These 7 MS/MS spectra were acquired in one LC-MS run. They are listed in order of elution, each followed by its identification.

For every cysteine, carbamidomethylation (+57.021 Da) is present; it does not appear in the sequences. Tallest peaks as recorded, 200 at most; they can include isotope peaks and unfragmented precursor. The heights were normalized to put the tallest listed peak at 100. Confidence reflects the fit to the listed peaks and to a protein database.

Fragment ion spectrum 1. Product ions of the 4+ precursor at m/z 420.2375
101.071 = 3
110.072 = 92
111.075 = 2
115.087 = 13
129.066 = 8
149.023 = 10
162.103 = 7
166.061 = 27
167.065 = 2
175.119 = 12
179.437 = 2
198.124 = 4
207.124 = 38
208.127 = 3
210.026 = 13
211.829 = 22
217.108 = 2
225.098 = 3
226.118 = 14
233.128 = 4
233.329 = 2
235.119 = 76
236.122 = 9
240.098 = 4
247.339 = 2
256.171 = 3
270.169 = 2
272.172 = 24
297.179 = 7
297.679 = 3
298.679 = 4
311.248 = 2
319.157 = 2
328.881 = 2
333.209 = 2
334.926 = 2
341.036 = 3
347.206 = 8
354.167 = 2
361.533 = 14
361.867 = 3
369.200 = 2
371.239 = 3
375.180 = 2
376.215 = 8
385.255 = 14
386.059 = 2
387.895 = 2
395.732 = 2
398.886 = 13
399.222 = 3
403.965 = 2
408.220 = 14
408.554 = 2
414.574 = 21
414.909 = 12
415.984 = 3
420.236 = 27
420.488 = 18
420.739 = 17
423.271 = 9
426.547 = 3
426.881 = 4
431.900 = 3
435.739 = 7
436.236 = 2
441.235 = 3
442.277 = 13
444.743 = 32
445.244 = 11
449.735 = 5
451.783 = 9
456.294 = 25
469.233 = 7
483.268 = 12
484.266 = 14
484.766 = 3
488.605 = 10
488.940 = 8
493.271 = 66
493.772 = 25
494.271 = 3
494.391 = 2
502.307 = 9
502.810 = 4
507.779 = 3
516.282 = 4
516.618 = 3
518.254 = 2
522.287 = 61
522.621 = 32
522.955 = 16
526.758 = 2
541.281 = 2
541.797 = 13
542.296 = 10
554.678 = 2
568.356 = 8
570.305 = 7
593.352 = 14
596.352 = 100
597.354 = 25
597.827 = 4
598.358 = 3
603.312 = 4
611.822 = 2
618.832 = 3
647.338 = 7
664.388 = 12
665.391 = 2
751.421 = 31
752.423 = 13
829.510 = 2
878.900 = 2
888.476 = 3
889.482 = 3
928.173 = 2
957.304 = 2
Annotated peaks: 175.119 [y1] | 272.172 [y2] | 385.255 [y3] | 456.294 [y4] | 593.352 [y5] | 297.179 [y5^2] | 664.388 [y6] | 751.421 [y7] | 376.215 [y7^2] | 888.476 [y8] | 444.743 [y8^2] | 493.271 [y9^2] | 541.797 [y10^2] | 361.533 [y10^3] | 570.305 [y11^2] | 618.832 [y12^2] | 488.605 [y14^3] | 522.287 [y15^3] | 371.239 [b3] | 442.277 [b4] | 270.169 [b5^2] | 596.352 [b6] | 298.679 [b6^2] | 347.206 [b7^2] | 395.732 [b8^2] | 507.779 [b10^2] | 611.822 [b12^2] | 408.220 [b12^3] | 647.338 [b13^2] | 431.900 [b13^3] | 435.739 [y8-H2O^2] | 484.266 [y9-H2O^2] | 603.312 [b12-NH3^2] | 568.356 [a6] | 415.984 [prec-NH3^4] | 420.236 [prec^4] | 207.124 [PH-CO internal] | 225.098 [HS internal] | 226.118 [APG internal] | 235.119 [PH internal] | 110.072 [H immonium] | 111.075 [H immonium+i] | 208.127 [PH-CO internal+i] | 236.122 [PH internal+i] | 297.679 [y5^2+i] | 361.867 [y10^3+i] | 408.554 [b12^3+i] | 420.488 [prec^4+i] | 420.739 [prec^4+2i] | 436.236 [y8-H2O^2+i] | 445.244 [y8^2+i] | 484.766 [y9-H2O^2+i] | 488.940 [y14^3+i] | 493.772 [y9^2+i] | 494.271 [y9^2+2i] | 522.621 [y15^3+i] | 522.955 [y15^3+2i] | 542.296 [y10^2+i] | 597.354 [b6+i] | 598.358 [b6+2i] | 665.391 [y6+i] | 752.423 [y7+i] | 889.482 [y8+i]
Possible sequences:
1. LTRAPGPPHSAHALPR - 0.99
Molecular formula: C74H120N26O19
Calculated mass: 1676.9223 Da
Neutral mass: 1676.921 Da
Order not fixed by the main ion series: none

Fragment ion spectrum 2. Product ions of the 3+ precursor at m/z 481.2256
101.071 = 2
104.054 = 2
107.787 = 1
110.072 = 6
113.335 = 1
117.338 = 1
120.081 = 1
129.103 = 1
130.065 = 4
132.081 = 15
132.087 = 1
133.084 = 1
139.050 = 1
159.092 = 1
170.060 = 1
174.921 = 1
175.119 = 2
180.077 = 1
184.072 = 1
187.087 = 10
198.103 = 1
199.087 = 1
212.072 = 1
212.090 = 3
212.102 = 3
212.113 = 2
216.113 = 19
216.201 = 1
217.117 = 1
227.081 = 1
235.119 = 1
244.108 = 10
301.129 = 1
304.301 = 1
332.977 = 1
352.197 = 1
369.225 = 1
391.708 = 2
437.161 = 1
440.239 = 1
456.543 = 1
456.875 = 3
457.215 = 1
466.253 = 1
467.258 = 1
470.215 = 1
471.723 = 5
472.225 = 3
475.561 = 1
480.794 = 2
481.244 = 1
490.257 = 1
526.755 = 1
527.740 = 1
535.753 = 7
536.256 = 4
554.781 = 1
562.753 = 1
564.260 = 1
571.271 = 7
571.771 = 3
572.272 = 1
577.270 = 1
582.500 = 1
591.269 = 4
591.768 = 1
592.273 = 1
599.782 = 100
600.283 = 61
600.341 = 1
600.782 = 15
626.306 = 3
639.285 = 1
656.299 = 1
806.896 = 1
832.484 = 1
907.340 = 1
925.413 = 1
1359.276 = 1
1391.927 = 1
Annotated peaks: 175.119 [y1] | 369.225 [y3] | 626.306 [y5] | 391.708 [y6^2] | 471.723 [y7^2] | 535.753 [y8^2] | 571.271 [y9^2] | 599.782 [y10^2] | 244.108 [b2] | 301.129 [b3] | 352.197 [y3-NH3] | 925.413 [y7-NH3] | 562.753 [y9-NH3^2] | 591.269 [y10-NH3^2] | 216.113 [a2] | 101.071 [Q immonium] | 159.092 [W immonium] | 217.117 [a2+i] | 472.225 [y7^2+i] | 536.256 [y8^2+i] | 571.771 [y9^2+i] | 572.272 [y9^2+2i] | 591.768 [y10-NH3^2+i] | 592.273 [y10-NH3^2+2i] | 600.283 [y10^2+i] | 600.782 [y10^2+2i]
Possible sequences:
1. GWGAQCRPCPPR - 0.99
Molecular formula: C60H92N22O16S2
Calculated mass: 1440.6503 Da
Neutral mass: 1440.655 Da
Order not fixed by the main ion series: G1-W2, P8-C9

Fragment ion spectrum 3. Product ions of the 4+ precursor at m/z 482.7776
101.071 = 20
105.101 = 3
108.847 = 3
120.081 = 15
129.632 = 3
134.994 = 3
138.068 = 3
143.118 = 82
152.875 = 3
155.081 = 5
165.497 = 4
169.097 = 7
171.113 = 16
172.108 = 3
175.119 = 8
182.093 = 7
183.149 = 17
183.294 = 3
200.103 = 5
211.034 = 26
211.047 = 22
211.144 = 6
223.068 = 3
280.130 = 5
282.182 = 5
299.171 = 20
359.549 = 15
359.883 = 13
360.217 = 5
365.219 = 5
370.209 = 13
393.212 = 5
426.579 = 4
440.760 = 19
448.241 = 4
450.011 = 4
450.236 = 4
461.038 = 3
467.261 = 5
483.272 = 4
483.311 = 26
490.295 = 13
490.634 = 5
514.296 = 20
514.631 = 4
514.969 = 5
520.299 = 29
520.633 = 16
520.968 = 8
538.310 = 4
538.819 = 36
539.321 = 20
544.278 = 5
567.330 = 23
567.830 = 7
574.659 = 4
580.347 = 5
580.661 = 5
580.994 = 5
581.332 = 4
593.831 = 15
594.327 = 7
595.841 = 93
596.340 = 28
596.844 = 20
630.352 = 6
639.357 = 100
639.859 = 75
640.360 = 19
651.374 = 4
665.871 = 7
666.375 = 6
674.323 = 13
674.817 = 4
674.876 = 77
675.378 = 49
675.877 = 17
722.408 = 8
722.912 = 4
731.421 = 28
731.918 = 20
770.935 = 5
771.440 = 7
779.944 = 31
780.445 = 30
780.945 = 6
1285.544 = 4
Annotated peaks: 175.119 [y1] | 440.760 [y7^2] | 490.295 [y8^2] | 538.819 [y9^2] | 359.549 [y9^3] | 567.330 [y10^2] | 595.841 [y11^2] | 639.357 [y12^2] | 426.579 [y12^3] | 674.876 [y13^2] | 731.421 [y14^2] | 779.944 [y15^2] | 520.299 [y15^3] | 171.113 [b2] | 299.171 [b3] | 370.209 [b4] | 467.261 [b5] | 580.347 [b6] | 630.352 [y12-H2O^2] | 665.871 [y13-H2O^2] | 722.408 [y14-H2O^2] | 770.935 [y15-H2O^2] | 450.236 [b5-NH3] | 143.118 [a2] | 155.081 [GP internal] | 169.097 [AP internal] | 172.108 [QA-CO internal] | 183.149 [PL-CO internal] | 200.103 [QA internal] | 211.144 [PL internal] | 282.182 [APL internal] | 101.071 [Q immonium] | 359.883 [y9^3+i] | 360.217 [y9^3+2i] | 520.633 [y15^3+i] | 520.968 [y15^3+2i] | 539.321 [y9^2+i] | 567.830 [y10^2+i] | 596.340 [y11^2+i] | 596.844 [y11^2+2i] | 639.859 [y12^2+i] | 640.360 [y12^2+2i] | 666.375 [y13-H2O^2+i] | 675.378 [y13^2+i] | 675.877 [y13^2+2i] | 722.912 [y14-H2O^2+i] | 731.918 [y14^2+i] | 771.440 [y15-H2O^2+i] | 780.445 [y15^2+i] | 780.945 [y15^2+2i]
Possible sequences:
1. GLQAPLASGGPVLGREHLR - 0.99
Molecular formula: C84H142N28O24
Calculated mass: 1927.0752 Da
Neutral mass: 1927.081 Da
Order not fixed by the main ion series: G1-L2, L13-L18

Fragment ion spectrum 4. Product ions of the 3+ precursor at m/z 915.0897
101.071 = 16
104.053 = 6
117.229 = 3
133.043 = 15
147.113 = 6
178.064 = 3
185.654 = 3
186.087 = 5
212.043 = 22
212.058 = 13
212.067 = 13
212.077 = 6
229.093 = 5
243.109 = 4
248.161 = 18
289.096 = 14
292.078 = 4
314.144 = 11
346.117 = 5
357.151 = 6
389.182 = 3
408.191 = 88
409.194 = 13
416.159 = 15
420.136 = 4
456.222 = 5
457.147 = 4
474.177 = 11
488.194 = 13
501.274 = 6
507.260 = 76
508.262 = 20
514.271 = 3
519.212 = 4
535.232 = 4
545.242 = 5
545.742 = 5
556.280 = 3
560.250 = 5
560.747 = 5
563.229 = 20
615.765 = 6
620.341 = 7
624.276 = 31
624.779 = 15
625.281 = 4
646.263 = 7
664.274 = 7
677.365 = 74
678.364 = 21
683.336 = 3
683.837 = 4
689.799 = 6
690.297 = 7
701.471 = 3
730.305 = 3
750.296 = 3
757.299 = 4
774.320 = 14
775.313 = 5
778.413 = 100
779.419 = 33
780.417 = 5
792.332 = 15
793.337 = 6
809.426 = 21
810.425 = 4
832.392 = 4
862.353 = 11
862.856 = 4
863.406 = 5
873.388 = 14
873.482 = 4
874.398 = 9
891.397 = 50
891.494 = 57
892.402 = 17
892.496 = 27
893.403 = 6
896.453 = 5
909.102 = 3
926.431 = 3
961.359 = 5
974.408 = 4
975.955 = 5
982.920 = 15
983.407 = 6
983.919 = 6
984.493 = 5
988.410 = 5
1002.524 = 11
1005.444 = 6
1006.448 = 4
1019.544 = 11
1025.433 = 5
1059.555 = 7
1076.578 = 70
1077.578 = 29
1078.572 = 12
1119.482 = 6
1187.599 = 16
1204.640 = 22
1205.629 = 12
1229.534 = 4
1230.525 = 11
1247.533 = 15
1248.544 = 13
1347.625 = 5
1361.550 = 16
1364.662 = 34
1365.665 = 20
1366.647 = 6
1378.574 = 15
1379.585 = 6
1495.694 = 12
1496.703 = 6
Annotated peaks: 147.113 [y1] | 248.161 [y2] | 408.191 [y3] | 507.260 [y4] | 620.341 [y5] | 677.365 [y6] | 778.413 [y7] | 891.494 [y8] | 1019.544 [y9] | 1076.578 [y10] | 1204.640 [y11] | 1364.662 [y12] | 1495.694 [y13] | 926.431 [y16^2] | 975.955 [y17^2] | 416.159 [b4] | 563.229 [b5] | 664.274 [b6] | 792.332 [b7] | 891.397 [b8] | 1005.444 [b9] | 1119.482 [b10] | 1247.533 [b11] | 1378.574 [b12] | 873.482 [y8-H2O] | 1002.524 [y9-NH3] | 501.274 [y9-H2O^2] | 1059.555 [y10-NH3] | 1187.599 [y11-NH3] | 1347.625 [y12-NH3] | 646.263 [b6-H2O] | 774.320 [b7-H2O] | 775.313 [b7-NH3] | 873.388 [b8-H2O] | 988.410 [b9-NH3] | 1229.534 [b11-H2O] | 1230.525 [b11-NH3] | 1361.550 [b12-NH3] | 535.232 [a5] | 863.406 [a8] | 186.087 [QG internal] | 229.093 [NN internal] | 243.109 [NQ internal] | 289.096 [CQ internal] | 292.078 [MC internal] | 314.144 [QGQ internal] | 346.117 [CQG internal] | 357.151 [NNQ internal] | 420.136 [QMC internal] | 456.222 [QVNN internal] | 474.177 [CQGQ internal] | 488.194 [NNQM internal] | 101.071 [Q immonium] | 104.053 [M immonium] | 133.043 [C(cam) immonium] | 409.194 [y3+i] | 508.262 [y4+i] | 678.364 [y6+i] | 779.419 [y7+i] | 780.417 [y7+2i] | 793.337 [b7+i] | 874.398 [b8-H2O+i] | 892.402 [b8+i] | 892.496 [y8+i] | 893.403 [b8+2i] | 1006.448 [b9+i] | 1077.578 [y10+i] | 1248.544 [b11+i] | 1365.665 [y12+i] | 1379.585 [b12+i] | 1496.703 [y13+i]
Possible sequences:
1. TGPCFTQVNNQMCQGQLTGIVCTK via the M+1 peak - 0.90
Molecular formula: C112H184N34O38S4
Calculated mass: 2741.2394 Da
Neutral mass: 2742.247 Da (M+1 peak)
Order not fixed by the main ion series: T1-C4

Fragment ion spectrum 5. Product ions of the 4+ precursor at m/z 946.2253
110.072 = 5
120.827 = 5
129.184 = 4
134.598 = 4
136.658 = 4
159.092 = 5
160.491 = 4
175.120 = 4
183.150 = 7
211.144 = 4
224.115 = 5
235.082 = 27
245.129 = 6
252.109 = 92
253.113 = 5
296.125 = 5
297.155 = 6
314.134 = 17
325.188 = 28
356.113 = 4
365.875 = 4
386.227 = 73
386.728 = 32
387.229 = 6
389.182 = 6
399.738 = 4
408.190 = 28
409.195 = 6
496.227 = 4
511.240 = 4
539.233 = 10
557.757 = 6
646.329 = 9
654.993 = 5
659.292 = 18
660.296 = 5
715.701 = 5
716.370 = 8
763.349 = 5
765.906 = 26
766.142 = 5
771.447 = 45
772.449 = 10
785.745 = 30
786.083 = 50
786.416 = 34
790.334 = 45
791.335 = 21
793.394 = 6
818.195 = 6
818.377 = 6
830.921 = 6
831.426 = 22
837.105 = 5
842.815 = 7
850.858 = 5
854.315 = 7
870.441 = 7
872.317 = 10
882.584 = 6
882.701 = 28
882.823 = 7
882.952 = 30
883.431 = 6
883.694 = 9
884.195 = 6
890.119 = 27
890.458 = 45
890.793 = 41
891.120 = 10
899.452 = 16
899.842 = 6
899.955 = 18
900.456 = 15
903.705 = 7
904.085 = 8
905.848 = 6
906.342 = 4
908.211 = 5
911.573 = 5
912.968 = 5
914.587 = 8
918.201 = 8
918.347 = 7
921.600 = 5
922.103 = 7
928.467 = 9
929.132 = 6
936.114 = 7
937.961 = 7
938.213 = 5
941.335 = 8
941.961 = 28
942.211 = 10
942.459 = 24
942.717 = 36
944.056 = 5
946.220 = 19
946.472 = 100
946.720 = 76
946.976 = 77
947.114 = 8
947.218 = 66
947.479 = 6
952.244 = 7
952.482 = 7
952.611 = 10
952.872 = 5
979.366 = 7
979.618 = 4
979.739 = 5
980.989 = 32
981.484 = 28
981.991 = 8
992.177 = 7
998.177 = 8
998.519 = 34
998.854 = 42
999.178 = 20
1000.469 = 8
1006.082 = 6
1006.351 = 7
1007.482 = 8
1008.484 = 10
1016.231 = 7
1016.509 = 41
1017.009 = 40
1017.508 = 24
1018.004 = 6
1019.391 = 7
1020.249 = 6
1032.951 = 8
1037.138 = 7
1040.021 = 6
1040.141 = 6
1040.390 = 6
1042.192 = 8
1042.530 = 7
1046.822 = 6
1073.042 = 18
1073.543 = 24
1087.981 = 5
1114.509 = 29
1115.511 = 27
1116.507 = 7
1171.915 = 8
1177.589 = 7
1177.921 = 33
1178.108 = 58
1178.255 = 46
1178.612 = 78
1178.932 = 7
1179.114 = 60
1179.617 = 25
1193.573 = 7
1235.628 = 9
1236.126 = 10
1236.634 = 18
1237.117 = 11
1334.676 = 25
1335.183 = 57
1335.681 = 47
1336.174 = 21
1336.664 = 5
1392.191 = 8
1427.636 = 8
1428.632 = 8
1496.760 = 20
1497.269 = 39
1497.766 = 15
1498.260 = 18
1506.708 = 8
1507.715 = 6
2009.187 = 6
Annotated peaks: 175.120 [y1] | 771.447 [y6] | 386.227 [y6^2] | 830.921 [y14^2] | 899.452 [y15^2] | 980.989 [y16^2] | 1016.509 [y17^2] | 1073.042 [y18^2] | 715.701 [y18^3] | 1178.108 [y20^2] | 785.745 [y20^3] | 1235.628 [y21^2] | 1334.676 [y23^2] | 890.119 [y23^3] | 1496.760 [y26^2] | 998.177 [y26^3] | 1177.589 [y30^3] | 252.109 [b2] | 496.227 [b4] | 659.292 [b5] | 790.334 [b6] | 1000.469 [b8] | 1114.509 [b9] | 557.757 [b9^2] | 1427.636 [b12] | 235.082 [b2-NH3] | 224.115 [a2] | 941.961 [prec-NH3^4] | 946.220 [prec^4] | 183.150 [PL-CO internal] | 211.144 [PL internal] | 245.129 [PF internal] | 296.125 [PTD-H2O internal] | 314.134 [PTD internal] | 325.188 [PLN internal] | 408.190 [PFY internal] | 539.233 [PFYM internal] | 110.072 [H immonium] | 253.113 [b2+i] | 386.728 [y6^2+i] | 387.229 [y6^2+2i] | 409.195 [PFY internal+i] | 660.296 [b5+i] | 772.449 [y6+i] | 786.083 [y20^3+i] | 786.416 [y20^3+2i] | 791.335 [b6+i] | 890.458 [y23^3+i] | 890.793 [y23^3+2i] | 891.120 [y23^3+3i] | 899.955 [y15^2+i] | 900.456 [y15^2+2i] | 942.211 [prec-NH3^4+i] | 942.459 [prec-NH3^4+2i] | 942.717 [prec-NH3^4+3i] | 981.484 [y16^2+i] | 981.991 [y16^2+2i] | 1017.009 [y17^2+i] | 1017.508 [y17^2+2i] | 1018.004 [y17^2+3i] | 1073.543 [y18^2+i] | 1115.511 [b9+i] | 1116.507 [b9+2i] | 1178.612 [y20^2+i] | 1179.114 [y20^2+2i] | 1179.617 [y20^2+3i] | 1236.126 [y21^2+i] | 1236.634 [y21^2+2i] | 1335.183 [y23^2+i] | 1335.681 [y23^2+2i] | 1336.174 [y23^2+3i] | 1428.632 [b12+i] | 1497.269 [y26^2+i] | 1497.766 [y26^2+2i] | 1498.260 [y26^2+3i]
Possible sequences:
1. NHPFYMPLNPTDPLLAYHMPGLYNVDPTIRER - 0.90
Molecular formula: C173H257N45O47S2
Calculated mass: 3780.8545 Da
Neutral mass: 3780.872 Da
Order not fixed by the main ion series: N1-H2, P3-F4, P7-L8, P10-T11, P13-L14, M19-D26, P27-E31

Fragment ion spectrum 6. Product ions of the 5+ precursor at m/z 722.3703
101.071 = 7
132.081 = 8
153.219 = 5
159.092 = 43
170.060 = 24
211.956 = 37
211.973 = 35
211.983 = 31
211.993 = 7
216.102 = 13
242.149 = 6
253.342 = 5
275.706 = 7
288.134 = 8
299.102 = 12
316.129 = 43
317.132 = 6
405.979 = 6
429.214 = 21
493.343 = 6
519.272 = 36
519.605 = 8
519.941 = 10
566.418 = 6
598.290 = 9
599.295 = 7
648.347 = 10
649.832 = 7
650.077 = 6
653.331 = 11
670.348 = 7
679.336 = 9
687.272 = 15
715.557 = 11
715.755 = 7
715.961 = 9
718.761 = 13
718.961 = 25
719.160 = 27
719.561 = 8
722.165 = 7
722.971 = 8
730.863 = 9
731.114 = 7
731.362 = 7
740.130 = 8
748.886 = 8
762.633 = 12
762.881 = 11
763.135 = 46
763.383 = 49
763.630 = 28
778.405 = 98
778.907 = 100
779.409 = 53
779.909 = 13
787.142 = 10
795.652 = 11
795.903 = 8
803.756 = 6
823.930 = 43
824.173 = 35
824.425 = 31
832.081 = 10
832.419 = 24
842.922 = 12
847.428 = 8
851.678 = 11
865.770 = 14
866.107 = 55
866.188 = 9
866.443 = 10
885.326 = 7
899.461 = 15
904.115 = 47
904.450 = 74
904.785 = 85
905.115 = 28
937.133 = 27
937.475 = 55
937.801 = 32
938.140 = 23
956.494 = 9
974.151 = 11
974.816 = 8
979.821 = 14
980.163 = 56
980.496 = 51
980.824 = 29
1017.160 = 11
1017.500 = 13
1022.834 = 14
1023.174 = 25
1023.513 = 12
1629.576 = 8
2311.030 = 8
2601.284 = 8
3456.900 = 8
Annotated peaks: 648.347 [y10^2] | 778.405 [y12^2] | 519.272 [y12^3] | 842.922 [y13^2] | 899.461 [y14^2] | 956.494 [y15^2] | 832.081 [y20^3] | 865.770 [y21^3] | 904.115 [y22^3] | 937.133 [y23^3] | 979.821 [y24^3] | 316.129 [b2] | 429.214 [b3] | 670.348 [b5] | 1017.160 [b25^3] | 653.331 [b5-NH3] | 288.134 [a2] | 718.761 [prec-NH3^5] | 722.165 [prec^5] | 101.071 [Q immonium] | 159.092 [W immonium] | 317.132 [b2+i] | 519.605 [y12^3+i] | 519.941 [y12^3+2i] | 718.961 [prec-NH3^5+i] | 719.160 [prec-NH3^5+2i] | 778.907 [y12^2+i] | 779.409 [y12^2+2i] | 779.909 [y12^2+3i] | 832.419 [y20^3+i] | 866.107 [y21^3+i] | 866.443 [y21^3+2i] | 904.450 [y22^3+i] | 904.785 [y22^3+2i] | 905.115 [y22^3+3i] | 937.475 [y23^3+i] | 937.801 [y23^3+2i] | 938.140 [y23^3+3i] | 980.163 [y24^3+i] | 980.496 [y24^3+2i] | 980.824 [y24^3+3i] | 1017.500 [b25^3+i]
Possible sequences:
1. WELLQQVDTSTRTHNLEPYFESFINNLRR via the M+1 peak - 0.90
Molecular formula: C161H244N46O49
Calculated mass: 3605.8015 Da
Neutral mass: 3606.815 Da (M+1 peak)
Order not fixed by the main ion series: W1-E2, L4-Q5, S10-H14, P18-Y19, F20-N25, N26-R29

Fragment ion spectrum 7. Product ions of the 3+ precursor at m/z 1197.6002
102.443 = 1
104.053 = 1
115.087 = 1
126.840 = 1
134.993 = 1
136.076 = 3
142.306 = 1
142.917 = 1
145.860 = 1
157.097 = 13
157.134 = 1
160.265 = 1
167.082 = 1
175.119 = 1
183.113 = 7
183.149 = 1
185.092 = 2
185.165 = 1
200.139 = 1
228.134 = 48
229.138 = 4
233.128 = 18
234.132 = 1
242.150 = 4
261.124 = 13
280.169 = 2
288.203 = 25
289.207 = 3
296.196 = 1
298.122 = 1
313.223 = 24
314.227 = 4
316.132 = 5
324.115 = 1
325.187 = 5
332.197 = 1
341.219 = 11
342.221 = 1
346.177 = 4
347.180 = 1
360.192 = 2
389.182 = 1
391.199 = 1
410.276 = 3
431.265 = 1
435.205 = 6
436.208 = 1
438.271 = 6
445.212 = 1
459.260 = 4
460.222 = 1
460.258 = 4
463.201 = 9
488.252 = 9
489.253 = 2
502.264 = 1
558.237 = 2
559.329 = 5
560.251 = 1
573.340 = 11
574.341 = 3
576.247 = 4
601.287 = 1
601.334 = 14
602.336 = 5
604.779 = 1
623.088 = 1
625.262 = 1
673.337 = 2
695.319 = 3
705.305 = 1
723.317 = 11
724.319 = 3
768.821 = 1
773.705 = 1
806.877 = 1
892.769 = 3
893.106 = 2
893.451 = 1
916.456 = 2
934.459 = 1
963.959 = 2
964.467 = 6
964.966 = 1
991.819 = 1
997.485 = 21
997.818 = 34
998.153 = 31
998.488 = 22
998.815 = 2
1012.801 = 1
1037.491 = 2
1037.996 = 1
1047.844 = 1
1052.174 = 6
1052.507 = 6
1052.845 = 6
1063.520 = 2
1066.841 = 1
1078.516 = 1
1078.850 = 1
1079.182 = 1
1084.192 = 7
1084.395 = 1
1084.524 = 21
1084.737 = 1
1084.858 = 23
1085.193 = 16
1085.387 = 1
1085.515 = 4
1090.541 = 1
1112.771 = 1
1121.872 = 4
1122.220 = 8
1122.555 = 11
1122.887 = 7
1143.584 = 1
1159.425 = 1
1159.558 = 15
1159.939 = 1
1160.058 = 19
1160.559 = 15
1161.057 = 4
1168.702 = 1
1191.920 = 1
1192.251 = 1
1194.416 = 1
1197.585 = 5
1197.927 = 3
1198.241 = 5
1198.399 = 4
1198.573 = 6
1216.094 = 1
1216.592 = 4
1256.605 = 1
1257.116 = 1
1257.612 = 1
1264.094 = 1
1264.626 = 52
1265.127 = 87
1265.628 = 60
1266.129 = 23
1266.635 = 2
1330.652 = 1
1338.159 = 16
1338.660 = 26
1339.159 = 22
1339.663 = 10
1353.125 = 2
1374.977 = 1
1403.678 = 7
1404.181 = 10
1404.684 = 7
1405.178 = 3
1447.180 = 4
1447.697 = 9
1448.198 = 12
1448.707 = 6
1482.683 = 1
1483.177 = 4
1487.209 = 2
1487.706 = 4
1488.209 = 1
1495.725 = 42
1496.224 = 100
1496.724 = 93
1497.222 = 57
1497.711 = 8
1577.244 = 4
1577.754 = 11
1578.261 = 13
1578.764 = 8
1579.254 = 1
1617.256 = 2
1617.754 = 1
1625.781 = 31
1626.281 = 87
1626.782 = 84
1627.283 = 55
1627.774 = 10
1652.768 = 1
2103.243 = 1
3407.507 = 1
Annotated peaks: 175.119 [y1] | 288.203 [y2] | 559.329 [y4] | 280.169 [y4^2] | 963.959 [y16^2] | 1037.491 [y17^2] | 1159.558 [y19^2] | 1216.094 [y20^2] | 1264.626 [y21^2] | 1338.159 [y22^2] | 1403.678 [y23^2] | 1447.180 [y24^2] | 1495.725 [y25^2] | 1577.244 [y26^2] | 1625.781 [y27^2] | 157.097 [b2] | 228.134 [b3] | 341.219 [b4] | 438.271 [b5] | 601.334 [b6] | 916.456 [b9] | 1063.520 [b10] | 1487.209 [y25-NH3^2] | 1617.256 [y27-NH3^2] | 200.139 [a3] | 313.223 [a4] | 410.276 [a5] | 573.340 [a6] | 1191.920 [prec-NH3^3] | 1197.585 [prec^3] | 242.150 [GAL internal] | 298.122 [PSM-H2O internal] | 316.132 [PSM internal] | 463.201 [PSMF internal] | 489.253 [MFPL internal] | 560.251 [PSMFP internal] | 576.247 [PYPSM internal] | 602.336 [PLPFF internal] | 673.337 [PSMFPL internal] | 723.317 [PYPSMF internal] | 104.053 [M immonium] | 136.076 [Y immonium] | 229.138 [b3+i] | 289.207 [y2+i] | 314.227 [a4+i] | 342.221 [b4+i] | 574.341 [a6+i] | 724.319 [PYPSMF internal+i] | 1037.996 [y17^2+i] | 1160.058 [y19^2+i] | 1160.559 [y19^2+2i] | 1161.057 [y19^2+3i] | 1192.251 [prec-NH3^3+i] | 1197.927 [prec^3+i] | 1265.127 [y21^2+i] | 1265.628 [y21^2+2i] | 1266.129 [y21^2+3i] | 1338.660 [y22^2+i] | 1339.159 [y22^2+2i] | 1339.663 [y22^2+3i] | 1404.181 [y23^2+i] | 1404.684 [y23^2+2i] | 1405.178 [y23^2+3i] | 1487.706 [y25-NH3^2+i] | 1488.209 [y25-NH3^2+2i] | 1496.224 [y25^2+i] | 1496.724 [y25^2+2i] | 1497.222 [y25^2+3i] | 1577.754 [y26^2+i] | 1578.261 [y26^2+2i] | 1578.764 [y26^2+3i] | 1617.754 [y27-NH3^2+i] | 1626.281 [y27^2+i] | 1626.782 [y27^2+2i] | 1627.283 [y27^2+3i]
Possible sequences:
1. VGALPYPSMFPLPFFPAFSQSMYPFPDRDLR - 0.99
Molecular formula: C173H244N38O42S2
Calculated mass: 3589.7567 Da
Neutral mass: 3589.779 Da
Order not fixed by the main ion series: V1-G2, P13-F14, P16-D27, R28-D29

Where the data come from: Species: Homo sapiens. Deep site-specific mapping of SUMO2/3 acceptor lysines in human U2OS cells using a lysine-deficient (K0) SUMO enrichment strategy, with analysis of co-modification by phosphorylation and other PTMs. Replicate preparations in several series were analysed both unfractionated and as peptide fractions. Sample details: strain: U2OS; material: cells; method: Q Exactive HF; fraction: F6. Proteins were proteolysed with trypsin. Precursor fragmentation: HCD.